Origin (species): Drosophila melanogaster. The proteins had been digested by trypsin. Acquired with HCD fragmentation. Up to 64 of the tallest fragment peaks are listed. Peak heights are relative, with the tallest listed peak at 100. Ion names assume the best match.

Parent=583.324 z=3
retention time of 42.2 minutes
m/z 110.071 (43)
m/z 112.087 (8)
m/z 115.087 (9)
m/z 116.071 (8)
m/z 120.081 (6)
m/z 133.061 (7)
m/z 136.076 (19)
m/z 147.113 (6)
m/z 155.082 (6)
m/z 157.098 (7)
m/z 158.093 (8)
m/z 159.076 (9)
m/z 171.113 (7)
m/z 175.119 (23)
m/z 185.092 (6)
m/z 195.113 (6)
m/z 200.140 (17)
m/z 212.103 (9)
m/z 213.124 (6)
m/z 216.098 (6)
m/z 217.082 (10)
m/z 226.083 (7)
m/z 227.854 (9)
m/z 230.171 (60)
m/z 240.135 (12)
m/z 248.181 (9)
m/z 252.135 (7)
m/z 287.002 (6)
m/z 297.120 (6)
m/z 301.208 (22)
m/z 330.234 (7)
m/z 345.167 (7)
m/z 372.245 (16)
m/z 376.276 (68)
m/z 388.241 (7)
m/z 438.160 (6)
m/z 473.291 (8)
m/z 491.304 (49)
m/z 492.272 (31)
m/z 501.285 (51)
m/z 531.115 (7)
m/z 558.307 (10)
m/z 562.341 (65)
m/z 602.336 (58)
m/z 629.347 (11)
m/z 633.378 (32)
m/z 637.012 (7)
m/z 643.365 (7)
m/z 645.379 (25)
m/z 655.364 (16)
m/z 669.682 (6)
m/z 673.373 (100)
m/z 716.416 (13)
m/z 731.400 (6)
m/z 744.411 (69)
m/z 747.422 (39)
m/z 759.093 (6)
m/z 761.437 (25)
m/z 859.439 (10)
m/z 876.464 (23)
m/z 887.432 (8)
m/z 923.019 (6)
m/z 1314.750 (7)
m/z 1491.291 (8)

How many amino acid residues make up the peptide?
13 residues.

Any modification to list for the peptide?
Yes, the peptide carries a TMT 6/10/11-plex tag on K7 and a TMT 6/10/11-plex tag on K13.

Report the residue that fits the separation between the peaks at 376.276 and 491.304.
Observed difference: 115.028. Matching residue: aspartate (D). Residue mass: 115.027.

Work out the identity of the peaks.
{"y(1) +K(+229.16)": 376.276, "y(2) +D": 491.304, "y(3) +A": 562.341, "y(4) +A": 633.378, "y(5) +N": 747.422, "y(6) +E": 876.464, "y(2)-H2O": 473.291, "y(6)-NH3": 859.439, "b(8)-H2O 2+": 492.272, "a(2)": 115.087, "intact tag": 230.171}

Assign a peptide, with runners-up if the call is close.
AAETAAK(+229.16)ENAADK(+229.16)
Confidence in the match: almost certain
Other candidates: none

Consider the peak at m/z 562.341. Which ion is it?
mz=562.341; ion=y(3); description=the last 3 residues (ADK), charge 1+